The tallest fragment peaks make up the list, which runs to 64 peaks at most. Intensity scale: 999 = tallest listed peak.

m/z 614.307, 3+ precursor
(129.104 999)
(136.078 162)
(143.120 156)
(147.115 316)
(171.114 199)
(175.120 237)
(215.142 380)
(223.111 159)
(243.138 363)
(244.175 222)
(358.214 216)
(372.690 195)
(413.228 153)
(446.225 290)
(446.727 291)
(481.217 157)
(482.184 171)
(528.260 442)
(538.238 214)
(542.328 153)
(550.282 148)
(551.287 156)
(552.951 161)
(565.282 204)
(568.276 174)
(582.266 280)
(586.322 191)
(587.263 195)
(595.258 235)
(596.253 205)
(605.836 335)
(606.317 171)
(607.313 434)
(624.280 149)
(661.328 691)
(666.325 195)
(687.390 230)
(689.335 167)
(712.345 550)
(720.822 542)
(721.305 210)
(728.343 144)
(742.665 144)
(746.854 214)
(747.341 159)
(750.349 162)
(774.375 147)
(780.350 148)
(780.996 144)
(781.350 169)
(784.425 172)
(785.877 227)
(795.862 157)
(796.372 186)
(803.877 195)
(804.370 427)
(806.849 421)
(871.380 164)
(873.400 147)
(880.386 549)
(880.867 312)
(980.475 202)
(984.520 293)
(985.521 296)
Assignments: 147.115 (y1+), 661.328 (y7+), 565.282 (y12++), 413.228 (b3+), 528.260 (b4+), 712.345 (b6+), 129.104 (y1-H2O+), 587.263 (y6-NH3+), 607.313 (b5-H2O+)
Assignment: RQQDPSPGSNLGGGDDLK - 0.90
PTMs: none
Chemical formula: C74H121N25O30
Calculated mass: 1839.8711 Da
Intensity explained: 24%
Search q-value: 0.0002
Protein match: Isoform 2 of Core-binding factor subunit beta (CBFB, Q13951-2)
Location: 168-185
Protein's organism: Homo sapiens
Measured neutral mass: 1839.899 Da
Order not shown by the fragments: R1-Q3, P5-S6, P7-L11, G12-L17

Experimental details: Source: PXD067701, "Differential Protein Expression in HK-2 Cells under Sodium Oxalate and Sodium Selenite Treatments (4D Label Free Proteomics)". Organism: Homo sapiens. Experimental condition: strain: HK-2; material: cells; treatment: sodium oxalate. Protein digestion was performed with trypsin. MS instrument: Q Exactive | fragmentation: HCD.